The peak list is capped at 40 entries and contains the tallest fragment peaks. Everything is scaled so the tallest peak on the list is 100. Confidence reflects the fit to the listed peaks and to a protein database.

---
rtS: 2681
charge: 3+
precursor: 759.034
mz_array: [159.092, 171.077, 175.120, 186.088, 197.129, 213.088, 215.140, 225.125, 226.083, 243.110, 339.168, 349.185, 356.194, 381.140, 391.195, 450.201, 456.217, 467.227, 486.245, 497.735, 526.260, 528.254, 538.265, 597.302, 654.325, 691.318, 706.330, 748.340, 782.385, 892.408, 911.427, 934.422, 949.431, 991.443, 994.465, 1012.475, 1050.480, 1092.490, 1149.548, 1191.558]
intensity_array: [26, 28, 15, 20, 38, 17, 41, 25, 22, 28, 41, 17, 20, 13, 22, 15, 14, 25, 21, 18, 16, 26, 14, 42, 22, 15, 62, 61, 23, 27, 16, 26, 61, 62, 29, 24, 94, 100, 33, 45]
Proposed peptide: (ac)-ELNQAGQETLVTGWGYHSSR - 90%
Chemical formula: C98H147N29O34 | Theoretical neutral mass: 2274.0665 Da | Share of listed intensity explained: 30% | Bond coverage: 8 of 19 | Organism: Homo sapiens | Precursor neutral mass: 2274.080 Da | Order not fixed by the main ion series: E1-L10, G15-Y16
Annotation: 159.092 (imm W), 175.120 (y1), 349.185 (y3), 356.194 (internal-LNQ), 486.245 (y4), 706.330 (y6), 892.408 (y7), 949.431 (y8), 1050.480 (y9), 1149.548 (y10)

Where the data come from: Sample from Homo sapiens. The enzyme used for digestion was trypsin. Acquired with HCD fragmentation.